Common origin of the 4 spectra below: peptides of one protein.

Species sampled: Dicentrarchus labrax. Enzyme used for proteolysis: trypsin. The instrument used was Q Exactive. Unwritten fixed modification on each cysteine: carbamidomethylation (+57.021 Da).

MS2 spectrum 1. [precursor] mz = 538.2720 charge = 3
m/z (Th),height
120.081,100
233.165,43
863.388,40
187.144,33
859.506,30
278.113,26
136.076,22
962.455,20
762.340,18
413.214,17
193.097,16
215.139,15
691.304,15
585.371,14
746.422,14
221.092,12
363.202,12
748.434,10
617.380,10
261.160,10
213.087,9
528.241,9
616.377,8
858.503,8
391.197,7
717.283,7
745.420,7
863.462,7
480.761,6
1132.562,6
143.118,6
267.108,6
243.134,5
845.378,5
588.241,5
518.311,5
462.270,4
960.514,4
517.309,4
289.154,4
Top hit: FLGYGLVTAYDHEK
Confidence in the match: 99%
Fragment ions: 120.08 [immonium F] | 136.08 [immonium Y] | 193.10 [internal GY-CO] | 221.09 [internal GY] | 233.17 [a2] | 261.16 [b2] | 267.11 [internal HE] | 278.11 [internal GYG] | 391.20 [internal LGYG] | 413.21 [y3] | 528.24 [y4] | 691.30 [y5] | 762.34 [y6] | 845.38 [y7-H2O] | 863.39 [y7] | 962.46 [y8] | 1132.56 [y10]
Further peaks fit a co-eluting peptide: TIIEVLTQR [z=2] - 215.14 [b2] | 517.31 [y4] | 616.38 [y5] | 745.42 [y6] | 858.50 [y7]

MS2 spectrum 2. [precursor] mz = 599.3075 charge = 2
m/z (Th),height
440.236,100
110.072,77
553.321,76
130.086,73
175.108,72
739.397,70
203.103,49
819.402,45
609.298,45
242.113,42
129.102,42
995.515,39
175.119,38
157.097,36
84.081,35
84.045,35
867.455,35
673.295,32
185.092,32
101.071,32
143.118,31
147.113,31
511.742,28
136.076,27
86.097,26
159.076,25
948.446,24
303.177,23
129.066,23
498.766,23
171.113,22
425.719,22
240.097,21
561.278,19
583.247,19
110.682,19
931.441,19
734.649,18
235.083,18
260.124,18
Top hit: TTGAQWIHQR
Confidence in the match: 99%
Fragment ions: 84.05 [immonium Q-NH3] | 86.10 [immonium L/I] | 101.07 [immonium Q] | 110.07 [immonium H] | 129.07 [internal GA] | 159.08 [internal TG] | 175.11 [a2] | 175.12 [y1] | 185.09 [b2-H2O] | 203.10 [b2] | 242.11 [b3-H2O] | 260.12 [b3] | 303.18 [y2] | 425.72 [y6-NH3 2+] | 440.24 [y3] | 553.32 [y4] | 739.40 [y5] | 867.46 [y6] | 995.52 [y8]

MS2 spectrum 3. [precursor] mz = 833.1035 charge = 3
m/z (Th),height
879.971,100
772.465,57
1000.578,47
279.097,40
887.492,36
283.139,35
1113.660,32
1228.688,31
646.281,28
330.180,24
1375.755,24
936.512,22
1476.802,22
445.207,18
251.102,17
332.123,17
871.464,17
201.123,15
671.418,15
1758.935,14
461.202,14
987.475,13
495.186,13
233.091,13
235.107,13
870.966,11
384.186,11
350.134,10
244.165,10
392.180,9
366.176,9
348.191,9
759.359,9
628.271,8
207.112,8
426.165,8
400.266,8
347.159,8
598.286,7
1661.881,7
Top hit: YDFSLLPGQTFDILDTGTLRPK
Confidence in the match: 99%
Fragment ions: 201.12 [internal SL] | 207.11 [internal FS-CO] | 235.11 [internal FS] | 244.17 [y2] | 251.10 [a2] | 279.10 [b2] | 283.14 [internal PGQ] | 330.18 [internal FSL-H2O] | 332.12 [internal DFS-H2O] | 348.19 [internal FSL] | 350.13 [internal DFS] | 384.19 [internal PGQT] | 400.27 [y3] | 426.17 [b3] | 495.19 [b4-H2O] | 646.28 [internal PGQTFD] | 671.42 [y6] | 772.47 [y7] | 870.97 [y16-H2O 2+] | 871.46 [y16-NH3 2+] | 879.97 [y16 2+] | 887.49 [y8] | 936.51 [y17 2+] | 1000.58 [y9] | 1113.66 [y10] | 1228.69 [y11] | 1375.76 [y12] | 1476.80 [y13] | 1661.88 [y15] | 1758.94 [y16]

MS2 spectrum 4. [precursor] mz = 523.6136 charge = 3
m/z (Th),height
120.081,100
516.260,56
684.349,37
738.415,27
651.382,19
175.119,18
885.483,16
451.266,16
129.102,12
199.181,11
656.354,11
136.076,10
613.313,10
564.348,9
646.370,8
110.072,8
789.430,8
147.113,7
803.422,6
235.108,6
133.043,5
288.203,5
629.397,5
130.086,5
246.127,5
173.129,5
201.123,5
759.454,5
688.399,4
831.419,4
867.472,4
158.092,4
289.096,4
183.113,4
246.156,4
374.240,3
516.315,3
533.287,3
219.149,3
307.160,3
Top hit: RIMDPAFSSLYLR
Confidence in the match: 99%
Fragment ions: 120.08 [immonium F] | 136.08 [immonium Y] | 158.09 [y1-NH3] | 173.13 [internal SL-CO] | 175.12 [y1] | 183.11 [internal SL-H2O] | 201.12 [internal SL] | 235.11 [internal FS] | 288.20 [y2] | 307.16 [b5 2+] | 451.27 [y3] | 516.26 [b4] | 564.35 [y4] | 613.31 [b5] | 651.38 [y5] | 656.35 [a6] | 684.35 [b6] | 738.42 [y6] | 803.42 [a7] | 831.42 [b7] | 867.47 [y7-H2O] | 885.48 [y7]

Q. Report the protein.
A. Cholesterol 24-hydroxylase (LOC127367917, A0A8C4HU88).

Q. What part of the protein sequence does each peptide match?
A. FLGYGLVTAYDHEK (129-142), RIMDPAFSSLYLR (148-160), TTGAQWIHQR (261-270), YDFSLLPGQTFDILDTGTLRPK (473-494).

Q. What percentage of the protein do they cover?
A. 59 of 507 residues covered (12%).